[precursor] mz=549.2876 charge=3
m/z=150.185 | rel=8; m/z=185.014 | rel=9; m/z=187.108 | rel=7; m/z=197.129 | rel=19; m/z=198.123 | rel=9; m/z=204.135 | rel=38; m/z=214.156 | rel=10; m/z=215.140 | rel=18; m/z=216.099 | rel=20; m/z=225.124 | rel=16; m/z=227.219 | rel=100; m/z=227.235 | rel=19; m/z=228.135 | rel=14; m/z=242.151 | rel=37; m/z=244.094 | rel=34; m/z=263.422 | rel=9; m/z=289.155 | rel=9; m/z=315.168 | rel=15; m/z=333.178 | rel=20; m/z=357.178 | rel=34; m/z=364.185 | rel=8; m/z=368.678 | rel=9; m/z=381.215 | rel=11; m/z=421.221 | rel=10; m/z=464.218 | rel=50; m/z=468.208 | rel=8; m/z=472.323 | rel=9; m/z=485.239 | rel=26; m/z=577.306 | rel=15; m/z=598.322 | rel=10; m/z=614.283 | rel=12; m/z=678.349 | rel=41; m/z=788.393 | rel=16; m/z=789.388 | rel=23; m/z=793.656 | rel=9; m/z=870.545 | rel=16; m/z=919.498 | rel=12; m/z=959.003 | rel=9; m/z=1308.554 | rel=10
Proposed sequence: NELQIELQTLMQ[+0.9840]GK, 0.99
Elemental formula: C70H120N18O25S | Monoisotopic mass: 1644.8393 Da | Error: +1.0 ppm | Backbone bonds with an ion: 10 of 13 | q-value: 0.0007 | Residues whose order the peaks leave open: N1-E2, L7-Q8, G13-K14
Interpreted peaks: 464.218 y4, 678.349 y6, 204.135 y2, 242.151 internal LQ, 357.178 b3, 244.094 b2, 485.239 b4, 789.388 y7-NH3, 333.178 y3, 216.099 a2, 197.129 internal TL-H2O, 215.140 internal TL, 788.393 y7-H2O, 315.168 y3-H2O, 577.306 y5, 919.498 y8, 598.322 b5, 214.156 internal LQ-CO, 289.155 y5++, 468.208 b4-NH3, 187.108 y2-NH3

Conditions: Sample origin: Danio rerio. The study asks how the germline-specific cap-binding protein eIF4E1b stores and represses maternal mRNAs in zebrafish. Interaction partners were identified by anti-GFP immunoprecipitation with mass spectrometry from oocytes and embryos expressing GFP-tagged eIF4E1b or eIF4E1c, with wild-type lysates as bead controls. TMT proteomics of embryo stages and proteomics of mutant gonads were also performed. Proteins were cut into peptides with trypsin. Fragmentation type: HCD.